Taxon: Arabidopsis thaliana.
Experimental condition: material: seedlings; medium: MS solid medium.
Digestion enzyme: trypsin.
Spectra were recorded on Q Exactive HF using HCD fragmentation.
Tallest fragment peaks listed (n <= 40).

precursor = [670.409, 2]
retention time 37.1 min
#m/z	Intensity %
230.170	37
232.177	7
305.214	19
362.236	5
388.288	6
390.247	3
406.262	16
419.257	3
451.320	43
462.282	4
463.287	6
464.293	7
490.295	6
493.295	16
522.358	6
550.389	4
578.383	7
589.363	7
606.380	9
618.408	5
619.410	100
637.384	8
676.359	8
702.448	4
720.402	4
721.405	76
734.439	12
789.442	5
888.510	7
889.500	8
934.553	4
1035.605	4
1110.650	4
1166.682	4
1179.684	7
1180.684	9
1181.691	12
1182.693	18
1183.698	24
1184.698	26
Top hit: (tmtpro)-TSIDPAK(tmtpro) (99%)
Modified residues: a TMTpro tag on the N-terminus and a TMTpro tag on K7
Molecular formula: C47[13C]14H104N10[15N]4O18
Intensity explained: 56%
Bond coverage: 6 of 6
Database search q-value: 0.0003
Residues whose order the peaks leave open: none
Marked peaks: tag ion = 305.21, b1 = 406.26, y1 = 451.32, b2 = 493.30, y2 = 522.36, a3 = 578.38, b3 = 606.38, y3 = 619.41, b4 = 721.41, y4 = 734.44, b6 = 889.50, y6 = 934.55